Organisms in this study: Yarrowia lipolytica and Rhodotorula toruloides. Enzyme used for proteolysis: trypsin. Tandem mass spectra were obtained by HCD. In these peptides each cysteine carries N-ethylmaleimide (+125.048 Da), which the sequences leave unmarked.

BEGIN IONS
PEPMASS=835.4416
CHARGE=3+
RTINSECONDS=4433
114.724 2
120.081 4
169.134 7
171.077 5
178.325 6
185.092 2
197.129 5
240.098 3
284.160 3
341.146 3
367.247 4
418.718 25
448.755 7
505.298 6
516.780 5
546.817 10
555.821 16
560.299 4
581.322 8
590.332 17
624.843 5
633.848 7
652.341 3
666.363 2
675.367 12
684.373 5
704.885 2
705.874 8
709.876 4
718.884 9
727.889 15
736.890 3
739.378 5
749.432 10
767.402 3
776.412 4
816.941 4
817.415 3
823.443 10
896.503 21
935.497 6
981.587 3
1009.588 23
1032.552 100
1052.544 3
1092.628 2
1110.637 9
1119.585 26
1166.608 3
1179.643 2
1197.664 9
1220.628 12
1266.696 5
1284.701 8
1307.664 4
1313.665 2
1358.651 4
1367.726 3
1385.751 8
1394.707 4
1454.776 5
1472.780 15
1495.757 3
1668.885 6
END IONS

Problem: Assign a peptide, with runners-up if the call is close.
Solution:
1) RPLPLGDFITSSTSPVPSAATYAR, probability 99%

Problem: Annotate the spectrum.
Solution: 652.341 -> y6, 739.378 -> y7 +S, 418.718 -> y8++ +P, 935.497 -> y9 +V, 1032.552 -> y10 +P, 516.780 -> y10++, 1119.585 -> y11 +S, 560.299 -> y11++, 1220.628 -> y12 +T, 1307.664 -> y13 +S, 1394.707 -> y14 +S, 1495.757 -> y15 +T, 367.247 -> b3 +RPL, 749.432 -> b7, 896.503 -> b8 +F, 448.755 -> b8++, 1009.588 -> b9 +I, 505.298 -> b9++, 1110.637 -> b10 +T, 555.821 -> b10++, 1197.664 -> b11 +S, 1284.701 -> b12 +S, 1385.751 -> b13 +T, 1472.780 -> b14 +S, 736.890 -> b14++, 1092.628 -> b10-H2O, 546.817 -> b10-H2O++, 590.332 -> b11-H2O++, 1266.696 -> b12-H2O, 633.848 -> b12-H2O++, 1367.726 -> b13-H2O, 684.373 -> b13-H2O++, 1454.776 -> b14-H2O, 727.889 -> b14-H2O++, 776.412 -> b15-H2O++, 981.587 -> a9, 169.134 -> internal PV-CO, 185.092 -> internal SP, 197.129 -> internal PV, 284.160 -> internal SPV, 120.081 -> imm(F)

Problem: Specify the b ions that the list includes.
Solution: b3, b7, b8, b9, b10, b11, b12, b13 and b14.

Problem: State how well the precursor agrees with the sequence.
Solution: Calculated m/z: 835.4430; error: -1.6 ppm.

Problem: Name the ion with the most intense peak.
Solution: Peak m/z 1032.552 -> y10: the last 10 residues (PVPSAATYAR), charge 1+.